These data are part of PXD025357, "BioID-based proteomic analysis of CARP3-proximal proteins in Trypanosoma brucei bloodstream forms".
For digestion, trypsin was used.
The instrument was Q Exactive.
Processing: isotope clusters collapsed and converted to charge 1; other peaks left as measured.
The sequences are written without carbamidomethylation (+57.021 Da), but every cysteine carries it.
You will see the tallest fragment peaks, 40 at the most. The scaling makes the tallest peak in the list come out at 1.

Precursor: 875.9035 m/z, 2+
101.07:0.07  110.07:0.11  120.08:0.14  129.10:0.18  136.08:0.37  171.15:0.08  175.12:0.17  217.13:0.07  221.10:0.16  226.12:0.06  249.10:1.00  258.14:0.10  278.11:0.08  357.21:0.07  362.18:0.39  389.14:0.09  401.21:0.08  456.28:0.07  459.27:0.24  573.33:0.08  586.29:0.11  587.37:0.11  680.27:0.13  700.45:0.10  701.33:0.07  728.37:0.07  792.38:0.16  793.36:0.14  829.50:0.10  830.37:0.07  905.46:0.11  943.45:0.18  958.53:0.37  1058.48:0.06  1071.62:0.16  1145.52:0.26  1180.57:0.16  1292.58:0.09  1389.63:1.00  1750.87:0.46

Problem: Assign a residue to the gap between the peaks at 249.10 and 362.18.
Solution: Gap 113.08: leucine or isoleucine (L/I), residue mass 113.08.

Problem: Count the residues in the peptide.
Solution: A total of 15 residues.

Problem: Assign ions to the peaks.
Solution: 175.12: y1 | 401.21: y3 | 586.29: y5 | 701.33: y6 | 830.37: y7 | 943.45: y8 | 1058.48: y9 | 1145.52: y10 | 1292.58: y11 | 1389.63: y12 | 249.10: b2 | 362.18: b3 | 221.10: a2 | 101.07: immonium Q | 110.07: immonium H | 120.08: immonium F

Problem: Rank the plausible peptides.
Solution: (-17.03)-QHLPFSDLEDNAPER 0.99

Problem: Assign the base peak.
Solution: That peak, m/z 249.10, is b2: the first 2 residues (QH), charge 1+.

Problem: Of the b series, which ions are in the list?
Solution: b2 and b3.